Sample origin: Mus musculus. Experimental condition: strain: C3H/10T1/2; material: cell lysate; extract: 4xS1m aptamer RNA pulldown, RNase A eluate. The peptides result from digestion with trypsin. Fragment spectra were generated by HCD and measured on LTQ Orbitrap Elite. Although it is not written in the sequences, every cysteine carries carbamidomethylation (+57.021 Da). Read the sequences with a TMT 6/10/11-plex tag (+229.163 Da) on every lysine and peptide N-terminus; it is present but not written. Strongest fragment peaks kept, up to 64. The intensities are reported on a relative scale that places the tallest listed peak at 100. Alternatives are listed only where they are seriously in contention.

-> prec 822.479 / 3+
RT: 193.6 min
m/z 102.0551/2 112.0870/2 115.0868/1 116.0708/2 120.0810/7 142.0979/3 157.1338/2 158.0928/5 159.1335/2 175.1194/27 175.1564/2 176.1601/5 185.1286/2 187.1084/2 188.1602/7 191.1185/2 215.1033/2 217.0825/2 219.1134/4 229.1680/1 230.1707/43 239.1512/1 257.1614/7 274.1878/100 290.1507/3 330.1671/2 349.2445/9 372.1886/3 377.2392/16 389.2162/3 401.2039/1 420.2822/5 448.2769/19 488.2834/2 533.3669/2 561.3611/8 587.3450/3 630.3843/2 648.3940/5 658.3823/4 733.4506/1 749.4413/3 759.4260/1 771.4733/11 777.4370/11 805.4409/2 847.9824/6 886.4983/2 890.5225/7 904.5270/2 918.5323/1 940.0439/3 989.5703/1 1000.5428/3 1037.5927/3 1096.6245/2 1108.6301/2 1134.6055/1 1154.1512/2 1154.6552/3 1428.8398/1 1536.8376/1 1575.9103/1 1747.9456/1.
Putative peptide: FAISELFAKNDLAVVDVR
Confidence: firm
Not ruled out: none close
Chemical formula: C108[13C]8H187N25[15N]2O31; Monoisotopic mass: 2464.4095 Da; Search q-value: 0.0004; Protein match: Nucleolin (Ncl, P09405); Protein positions: 327-344; Taxon: Mus musculus
Identified fragments: immonium E 102.0551, immonium R-NH3 112.0870, immonium F 120.0810, internal AI-CO 157.1338, y_1-NH3+ 158.0928, y_1+ 175.1194, internal AI 185.1286, internal VD-CO 187.1084, internal FA-CO 191.1185, internal VD 215.1033, internal SE 217.0825, internal FA 219.1134, whole tag 230.1707, y_2-NH3+ 257.1614, y_2+ 274.1878, internal ISE 330.1671, a_1+ 349.2445, y_3-NH3+ 372.1886, b_1+ 377.2392, y_3+ 389.2162, internal AISE 401.2039, a_2+ 420.2822, b_2+ 448.2769, y_4+ 488.2834, a_3+ 533.3669, b_3+ 561.3611, b_4-H2O+ 630.3843, b_4+ 648.3940, b_9++ 733.4506, a_5+ 749.4413, b_5-H2O+ 759.4260, y_7+ 771.4733, b_5+ 777.4370, b_11++ 847.9824, y_8+ 886.4983, b_6+ 890.5225, b_12++ 904.5270, b_13++ 940.0439, b_14++ 989.5703, y_9+ 1000.5428, b_7+ 1037.5927, b_16++ 1096.6245, b_8+ 1108.6301, y_11+ 1428.8398, y_12+ 1575.9103